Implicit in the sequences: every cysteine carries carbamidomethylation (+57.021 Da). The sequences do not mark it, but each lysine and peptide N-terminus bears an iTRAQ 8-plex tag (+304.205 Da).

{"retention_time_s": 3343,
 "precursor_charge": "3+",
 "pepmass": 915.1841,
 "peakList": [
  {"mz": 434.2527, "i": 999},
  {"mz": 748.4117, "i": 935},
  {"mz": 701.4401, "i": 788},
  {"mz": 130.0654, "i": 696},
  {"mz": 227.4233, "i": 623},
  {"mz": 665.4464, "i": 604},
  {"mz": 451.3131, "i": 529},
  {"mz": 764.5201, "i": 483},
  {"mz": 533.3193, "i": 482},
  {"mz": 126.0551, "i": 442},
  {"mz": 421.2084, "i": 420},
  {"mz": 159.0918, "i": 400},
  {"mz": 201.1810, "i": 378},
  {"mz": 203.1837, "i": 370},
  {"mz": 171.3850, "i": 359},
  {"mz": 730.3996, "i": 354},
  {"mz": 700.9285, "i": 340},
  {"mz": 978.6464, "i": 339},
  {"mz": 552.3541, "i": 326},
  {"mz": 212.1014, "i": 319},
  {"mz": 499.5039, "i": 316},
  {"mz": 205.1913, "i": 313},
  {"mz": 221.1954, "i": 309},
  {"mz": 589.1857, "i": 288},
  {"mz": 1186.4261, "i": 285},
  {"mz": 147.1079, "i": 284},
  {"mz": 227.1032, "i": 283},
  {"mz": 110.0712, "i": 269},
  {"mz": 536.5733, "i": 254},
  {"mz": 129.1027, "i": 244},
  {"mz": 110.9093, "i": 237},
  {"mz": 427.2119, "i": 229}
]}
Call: EVSQPNWTPPPEVTLVLTK, probability 90%
Modified residues: only the fixed ones; Calculated mass: 2742.5417 Da; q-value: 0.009; Precursor neutral mass: 2742.530 Da; Residues whose order the peaks leave open: S3-Q4, P5-P9, P10-V13, T14-L15
Peak assignments: 451.31 is y1; 552.35 is y2; 665.45 is y3; 764.52 is y4; 978.65 is y6; 700.93 is y10++; 434.25 is b1; 533.32 is b2; 748.41 is b4; 730.40 is b4-H2O; 212.10 is PN internal; 227.10 is PE internal; 421.21 is PPPE internal; 159.09 is W immonium

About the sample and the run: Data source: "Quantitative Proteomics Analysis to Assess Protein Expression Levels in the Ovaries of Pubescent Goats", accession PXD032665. Sampled organism(s): Capra hircus. Sample details: strain: Anhui white goat; material: ovary; itraq mix: prepubertal and pubertal ovaries. For digestion, trypsin was used. The instrument was Q Exactive HF.